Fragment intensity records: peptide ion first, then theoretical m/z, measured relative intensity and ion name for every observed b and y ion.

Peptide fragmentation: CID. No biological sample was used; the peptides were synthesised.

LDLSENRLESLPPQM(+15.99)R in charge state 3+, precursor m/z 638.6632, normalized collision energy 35
{322.663, 1.00} (y5++)
{621.835, 0.92} (y10++)
{644.318, 0.83} (y5)
{579.293, 0.72} (b10++)
{547.266, 0.47} (y4)
{786.894, 0.38} (y13++)
{843.436, 0.37} (y14++)
{844.435, 0.32} (y7)
{1270.664, 0.28} (b11)
{535.777, 0.27} (b9++)
{684.362, 0.13} (b12++)
{1157.580, 0.12} (b10)
{379.205, 0.10} (y6++)
{743.378, 0.10} (y12++)
{422.721, 0.08} (y7++)
{828.421, 0.08} (b7)
{900.949, 0.08} (y15++)
{471.256, 0.07} (b8++)
{870.435, 0.07} (b15++)
{429.234, 0.05} (b4)
{487.242, 0.05} (y8++)
{678.856, 0.05} (y11++)
{973.477, 0.05} (y8)
{1070.548, 0.05} (b9)
{229.118, 0.03} (b2)
{342.202, 0.03} (b3)
{558.277, 0.03} (b5)
{757.403, 0.03} (y6)
{941.505, 0.03} (b8)
{274.136, 0.02} (y4++)
{450.213, 0.02} (y3)
{543.784, 0.02} (y9++)

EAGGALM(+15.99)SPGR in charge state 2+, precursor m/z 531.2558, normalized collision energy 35
{416.225, 1.00} (y4)
{563.261, 0.82} (y5)
{676.345, 0.74} (y6)
{431.216, 0.42} (y9++)
{329.193, 0.39} (y3)
{499.251, 0.15} (b6)
{861.425, 0.14} (y9)
{646.286, 0.11} (b7)
{747.382, 0.10} (y7)
{386.167, 0.08} (b5)
{338.676, 0.05} (y6++)
{733.319, 0.05} (b8)
{804.403, 0.05} (y8)
{374.195, 0.04} (y7++)
{402.705, 0.04} (y8++)
{466.735, 0.04} (y10++)
{201.087, 0.02} (b2)
{232.140, 0.02} (y2)
{175.119, 0.01} (y1)
{315.130, 0.01} (b4)

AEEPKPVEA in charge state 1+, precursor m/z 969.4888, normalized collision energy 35
{640.366, 1.00} (y6)
{751.398, 0.30} (b7)
{415.219, 0.26} (y4)
{880.441, 0.21} (b8)
{769.409, 0.14} (y7)
{543.314, 0.08} (y5)
{555.277, 0.04} (b5)
{898.452, 0.03} (y8)
{427.182, 0.01} (b4)
{652.330, 0.01} (b6)